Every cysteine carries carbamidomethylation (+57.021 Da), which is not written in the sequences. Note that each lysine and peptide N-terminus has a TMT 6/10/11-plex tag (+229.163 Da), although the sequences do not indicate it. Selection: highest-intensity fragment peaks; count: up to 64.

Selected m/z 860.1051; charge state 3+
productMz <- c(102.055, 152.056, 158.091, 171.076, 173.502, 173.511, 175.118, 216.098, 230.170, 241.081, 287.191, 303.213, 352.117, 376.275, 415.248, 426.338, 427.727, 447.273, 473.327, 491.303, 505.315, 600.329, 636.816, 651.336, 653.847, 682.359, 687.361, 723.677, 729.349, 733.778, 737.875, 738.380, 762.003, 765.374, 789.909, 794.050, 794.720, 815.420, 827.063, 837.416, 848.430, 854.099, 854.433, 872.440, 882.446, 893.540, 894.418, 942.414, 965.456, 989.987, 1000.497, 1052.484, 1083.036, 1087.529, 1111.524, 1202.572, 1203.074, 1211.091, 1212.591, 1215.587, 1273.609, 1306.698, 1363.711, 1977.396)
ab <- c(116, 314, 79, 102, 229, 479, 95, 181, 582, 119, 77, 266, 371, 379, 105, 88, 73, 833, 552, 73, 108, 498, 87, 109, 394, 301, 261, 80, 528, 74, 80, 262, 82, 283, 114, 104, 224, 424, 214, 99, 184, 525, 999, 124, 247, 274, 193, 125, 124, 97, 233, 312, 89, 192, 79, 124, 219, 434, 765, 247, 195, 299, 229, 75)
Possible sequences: {"GQGQSQGQSQGPGSGDTYRPK": "confident"}
Mods: only the fixed ones | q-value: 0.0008 | Source protein: C-Jun-amino-terminal kinase-interacting protein 1 (MAPK8IP1, Q9UQF2) | Position in protein: 139-159 | Taxon: Homo sapiens
Peak annotations: 854.433 = p-NH3+++, 447.273 = y5++, 230.170 = intact tag, 473.327 = y2, 854.099 = p-H2O+++, 600.329 = b4, 815.420 = b6, 653.847 = y10++, 376.275 = y1, 682.359 = y11++, 1306.698 = y10, 893.540 = y5, 687.361 = b5, 1215.587 = b10, 882.446 = y15++, 1000.497 = b8, 1363.711 = y11, 1087.529 = b9, 216.098 = internal-QS, 872.440 = b7, 789.909 = y13++, 415.248 = b2, 989.987 = y17++, 737.875 = y12-NH3++, 287.191 = b1

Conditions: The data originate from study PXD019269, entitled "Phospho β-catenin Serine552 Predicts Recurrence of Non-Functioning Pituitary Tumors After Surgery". This one is from Homo sapiens. The peptides result from digestion with trypsin. Recorded with HCD fragmentation (instrument: LTQ Orbitrap).